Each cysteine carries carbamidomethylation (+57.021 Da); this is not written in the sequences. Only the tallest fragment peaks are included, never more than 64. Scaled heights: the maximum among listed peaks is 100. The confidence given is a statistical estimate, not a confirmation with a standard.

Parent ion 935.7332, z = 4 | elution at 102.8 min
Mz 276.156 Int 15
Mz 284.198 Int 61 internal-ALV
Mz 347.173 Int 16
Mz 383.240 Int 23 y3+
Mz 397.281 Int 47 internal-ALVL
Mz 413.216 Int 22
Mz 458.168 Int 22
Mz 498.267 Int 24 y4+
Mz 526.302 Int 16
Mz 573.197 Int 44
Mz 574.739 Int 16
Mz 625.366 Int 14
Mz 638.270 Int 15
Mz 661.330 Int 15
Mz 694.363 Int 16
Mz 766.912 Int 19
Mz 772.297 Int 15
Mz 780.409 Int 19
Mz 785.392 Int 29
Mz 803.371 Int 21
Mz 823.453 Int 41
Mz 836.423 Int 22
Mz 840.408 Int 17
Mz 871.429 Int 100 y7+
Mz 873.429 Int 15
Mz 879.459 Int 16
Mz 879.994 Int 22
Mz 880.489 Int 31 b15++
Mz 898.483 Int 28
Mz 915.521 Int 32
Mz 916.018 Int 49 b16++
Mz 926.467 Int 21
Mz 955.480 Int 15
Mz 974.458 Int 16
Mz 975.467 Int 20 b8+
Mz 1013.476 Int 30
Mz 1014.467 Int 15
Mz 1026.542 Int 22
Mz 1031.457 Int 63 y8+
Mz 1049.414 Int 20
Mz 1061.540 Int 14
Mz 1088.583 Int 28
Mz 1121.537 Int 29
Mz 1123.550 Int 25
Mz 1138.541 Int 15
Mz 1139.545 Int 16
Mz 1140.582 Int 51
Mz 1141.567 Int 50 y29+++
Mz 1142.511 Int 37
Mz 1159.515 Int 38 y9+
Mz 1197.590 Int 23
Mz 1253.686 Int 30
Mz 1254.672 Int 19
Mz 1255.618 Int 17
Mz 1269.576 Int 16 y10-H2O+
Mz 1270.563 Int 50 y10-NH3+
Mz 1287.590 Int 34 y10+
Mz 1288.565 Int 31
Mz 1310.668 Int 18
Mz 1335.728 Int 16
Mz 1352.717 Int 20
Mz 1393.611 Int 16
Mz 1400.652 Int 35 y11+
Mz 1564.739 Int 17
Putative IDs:
- FK(me3)DLGEENFKALVLIAFAQYLQQCPFEDHVK	30%
Observed mass: 3738.904 Da

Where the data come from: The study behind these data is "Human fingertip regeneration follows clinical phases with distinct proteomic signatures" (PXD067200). Sample organism: Homo sapiens. Wound fluid proteins separated by gel; gel regions excised, reduced, alkylated, in-gel trypsin digested; retention time peptide standards spiked; nano-LC with trap column, 90 min gradient; Q Exactive HF data-dependent acquisition, label-free. Sample details: material: wound fluid; clinical group: fingertip amputation wound; treatment: silicone finger cap. Digestion of the proteins employed trypsin. The mass spectrometer was Q Exactive HF.